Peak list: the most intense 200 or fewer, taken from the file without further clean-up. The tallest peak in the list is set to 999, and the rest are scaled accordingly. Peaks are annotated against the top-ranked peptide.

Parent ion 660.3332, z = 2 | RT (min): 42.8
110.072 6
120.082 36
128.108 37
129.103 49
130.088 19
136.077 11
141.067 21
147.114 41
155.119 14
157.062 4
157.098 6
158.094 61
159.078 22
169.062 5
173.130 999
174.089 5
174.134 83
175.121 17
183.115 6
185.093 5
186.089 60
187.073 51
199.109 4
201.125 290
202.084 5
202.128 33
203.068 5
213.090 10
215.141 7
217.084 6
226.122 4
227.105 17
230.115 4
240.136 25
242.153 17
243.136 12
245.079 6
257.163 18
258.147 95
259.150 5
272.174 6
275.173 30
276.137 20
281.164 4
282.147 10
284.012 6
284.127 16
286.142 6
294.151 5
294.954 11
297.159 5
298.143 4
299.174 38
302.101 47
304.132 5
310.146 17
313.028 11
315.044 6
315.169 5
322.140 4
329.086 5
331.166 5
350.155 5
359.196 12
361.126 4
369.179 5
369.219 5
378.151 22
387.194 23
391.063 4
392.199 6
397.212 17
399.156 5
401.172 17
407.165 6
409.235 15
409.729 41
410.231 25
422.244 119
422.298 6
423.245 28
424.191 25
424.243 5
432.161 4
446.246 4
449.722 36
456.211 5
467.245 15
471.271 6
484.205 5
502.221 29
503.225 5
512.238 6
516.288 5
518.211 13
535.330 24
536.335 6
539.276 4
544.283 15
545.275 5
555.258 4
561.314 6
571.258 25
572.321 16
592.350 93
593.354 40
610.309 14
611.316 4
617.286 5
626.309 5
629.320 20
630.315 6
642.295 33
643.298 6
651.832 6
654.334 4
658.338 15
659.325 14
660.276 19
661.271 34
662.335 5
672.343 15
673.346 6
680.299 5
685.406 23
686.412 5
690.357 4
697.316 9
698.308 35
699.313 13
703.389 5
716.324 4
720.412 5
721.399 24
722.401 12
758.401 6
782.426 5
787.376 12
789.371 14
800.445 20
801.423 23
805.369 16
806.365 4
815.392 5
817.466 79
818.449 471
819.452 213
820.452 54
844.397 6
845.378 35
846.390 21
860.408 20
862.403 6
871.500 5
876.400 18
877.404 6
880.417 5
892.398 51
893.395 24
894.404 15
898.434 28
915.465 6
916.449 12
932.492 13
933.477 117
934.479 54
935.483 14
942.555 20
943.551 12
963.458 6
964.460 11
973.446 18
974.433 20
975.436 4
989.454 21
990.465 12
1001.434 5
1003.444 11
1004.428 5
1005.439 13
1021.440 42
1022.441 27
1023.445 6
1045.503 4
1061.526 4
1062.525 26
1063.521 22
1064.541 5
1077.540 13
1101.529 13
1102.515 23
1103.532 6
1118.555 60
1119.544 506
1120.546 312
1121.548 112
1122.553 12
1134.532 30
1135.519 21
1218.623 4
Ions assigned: 120.082 is immonium F, 129.103 is y1-H2O, 130.088 is y1-NH3, 147.114 is y1, 157.098 is int VG, 159.078 is int GE-CO, 169.062 is int GE-H2O, 173.130 is a2, 174.134 is a2 13C, 183.115 is b2-H2O, 185.093 is int DP-CO, 187.073 is int GE, 199.109 is int PQ(+0.98)-CO, 201.125 is b2, 202.128 is b2 13C, 213.090 is int DP, 217.084 is int ED-CO, 227.105 is int PQ(+0.98), 240.136 is b3-H2O, 245.079 is int ED, 257.163 is y2-H2O, 258.147 is b3, 259.150 is b3 13C, 275.173 is y2, 276.137 is int FQ, 284.127 is int PQ(+0.98)G, 286.142 is int VGE, 302.101 is int GED, 359.196 is a4, 369.179 is b4-H2O, 387.194 is b4, 397.212 is int PQ(+0.98)GL, 399.156 is int GEDP, 401.172 is int VGED, 409.729 is y7^2, 410.231 is y7^2 13C, 422.244 is y3, 423.245 is y3 13C, 446.246 is int GLFQ, 467.245 is y8^2, 484.205 is b5-H2O, 502.221 is b5, 503.225 is b5 13C, 535.330 is y4, 536.335 is y4 13C, 544.283 is int PQ(+0.98)GLF, 592.350 is y5, 593.354 is y5 13C, 672.343 is int PQ(+0.98)GLFQ, 673.346 is int PQ(+0.98)GLFQ 13C, 721.399 is y6, 722.401 is y6 13C, 801.423 is y7-NH3, 818.449 is y7, 819.452 is y7 13C, 820.452 is y7 13C2, 880.417 is b9-H2O, 898.434 is b9, 915.465 is y8-H2O, 916.449 is y8-NH3, 933.477 is y8, 934.479 is y8 13C, 935.483 is y8 13C2, 1045.503 is b10, 1062.525 is y9, 1063.521 is y9 13C, 1101.529 is y10-H2O, 1102.515 is y10-NH3, 1119.544 is y10, 1120.546 is y10 13C, 1121.548 is y10 13C2, 1122.553 is y10 13C3, 1218.623 is y11
Call: TVGEDPQ(+0.98)GLFQK (confidence 99%)
Mods: deamidation on Q7
Formula: C58H90N14O21
Matched intensity: 73%
Bonds covered: 11 of 11
Source protein: Polyunsaturated fatty acid lipoxygenase ALOX15 (ALOX15, P16050)
Position in protein: 115-126
Observed mass: 1318.652 Da
Stretches of unproven order: none

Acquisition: The biological source of the sample is Homo sapiens. Protease used: trypsin. Fragmentation by HCD.